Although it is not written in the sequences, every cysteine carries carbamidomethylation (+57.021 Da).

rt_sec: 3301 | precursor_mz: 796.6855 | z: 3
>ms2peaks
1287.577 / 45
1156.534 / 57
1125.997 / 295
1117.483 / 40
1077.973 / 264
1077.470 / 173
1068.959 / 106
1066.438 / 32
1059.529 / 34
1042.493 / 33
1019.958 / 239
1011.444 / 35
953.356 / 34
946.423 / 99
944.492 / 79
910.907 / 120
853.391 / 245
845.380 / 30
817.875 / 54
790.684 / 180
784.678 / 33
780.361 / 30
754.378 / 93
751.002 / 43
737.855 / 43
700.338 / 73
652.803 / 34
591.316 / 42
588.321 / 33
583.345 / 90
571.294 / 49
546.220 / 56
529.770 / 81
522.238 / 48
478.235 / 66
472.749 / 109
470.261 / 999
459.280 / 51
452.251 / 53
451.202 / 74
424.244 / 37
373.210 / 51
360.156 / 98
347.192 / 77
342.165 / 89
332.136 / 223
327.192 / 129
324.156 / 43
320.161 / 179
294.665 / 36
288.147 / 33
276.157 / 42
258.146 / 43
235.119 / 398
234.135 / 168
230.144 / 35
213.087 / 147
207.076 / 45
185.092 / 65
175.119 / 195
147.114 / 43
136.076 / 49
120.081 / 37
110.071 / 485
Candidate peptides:
- HPDFADACGLMNN(deam)NIEEQRR (strong, 95%)
- HPDFADACGLMN(deam)NNIEEQRR (very weak, 5%)
These differ only in where the modification sits.
Calculated mass: 2387.0383 Da | Precursor mass error: -1.5 ppm | Share of listed intensity explained: 62% | Bonds covered: 13 of 19 | Species: Homo sapiens | Residues whose order the peaks leave open: G9-L10, M11-N13, N14-E16, Q18-R19
Fragment ions under the best match: 110.071 -> imm H; 120.081 -> imm F; 175.119 -> y_1; 185.092 -> int(PD-CO); 213.087 -> int(PD); 230.144 -> y_3++; 235.119 -> b_2; 294.665 -> y_4++; 332.136 -> b_3-H2O; 360.156 -> int(PDF); 459.280 -> y_3; 472.749 -> y_7++; 546.220 -> int(PDFAD); 571.294 -> y_4-NH3; 588.321 -> y_4; 652.803 -> y_10++; 700.338 -> y_5-NH3; 737.855 -> y_12++; 751.002 -> y_19+++; 790.684 -> parent-H2O+++; 817.875 -> y_13++; 853.391 -> y_14++; 910.907 -> y_15++; 944.492 -> y_7; 946.423 -> y_16++; 953.356 -> b_9-H2O; 1011.444 -> y_17-NH3++; 1019.958 -> y_17++; 1042.493 -> y_8-NH3; 1066.438 -> b_10-H2O; 1068.959 -> y_18-NH3++; 1077.470 -> y_18++; 1077.973 -> y_18++ M+1; 1117.483 -> y_19-NH3++; 1125.997 -> y_19++; 1156.534 -> y_9-NH3; 1287.577 -> y_10-NH3

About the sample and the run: The sample is from Homo sapiens. Experimental condition: clinical group: histologically normal; time: adult; material: frontal cortex; extract: basic reversed-phase peptide fractionation; method: basic reversed-phase fractionation, LTQ Orbitrap Elite; fraction: 02. Proteins were cut into peptides with trypsin. Frag. method: HCD.